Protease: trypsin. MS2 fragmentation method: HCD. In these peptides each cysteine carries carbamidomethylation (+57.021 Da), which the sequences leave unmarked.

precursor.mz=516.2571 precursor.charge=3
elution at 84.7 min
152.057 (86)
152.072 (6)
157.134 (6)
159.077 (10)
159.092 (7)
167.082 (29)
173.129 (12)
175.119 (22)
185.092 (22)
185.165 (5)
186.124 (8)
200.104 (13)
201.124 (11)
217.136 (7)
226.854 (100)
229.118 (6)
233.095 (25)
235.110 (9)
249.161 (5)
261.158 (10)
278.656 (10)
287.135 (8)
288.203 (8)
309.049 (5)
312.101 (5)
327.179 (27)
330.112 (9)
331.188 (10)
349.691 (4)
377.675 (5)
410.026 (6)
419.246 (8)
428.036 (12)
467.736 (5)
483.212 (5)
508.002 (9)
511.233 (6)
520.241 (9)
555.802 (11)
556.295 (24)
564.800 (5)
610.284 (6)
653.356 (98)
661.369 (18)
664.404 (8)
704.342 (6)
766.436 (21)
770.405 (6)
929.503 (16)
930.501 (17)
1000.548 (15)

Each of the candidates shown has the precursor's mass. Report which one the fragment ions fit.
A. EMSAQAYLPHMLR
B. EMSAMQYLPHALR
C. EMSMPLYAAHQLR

Answer A: EMSAQAYLPHMLR. The number of matched b and y ions is 11 for A, 3 for B and 2 for C.

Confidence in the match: almost certain, 99%
Assigned peaks:
175.119,y1 +R
288.203,y2 +L
419.246,y3 +M
556.295,y4 +H
278.656,y4 2+
653.356,y5 +P
327.179,y5 2+
766.436,y6 +L
929.503,y7 +Y
1000.548,y8 +A
564.800,y9 2+ +Q
330.112,b3-H2O
233.095,a2
287.135,SAQ internal
930.501,y7 iso1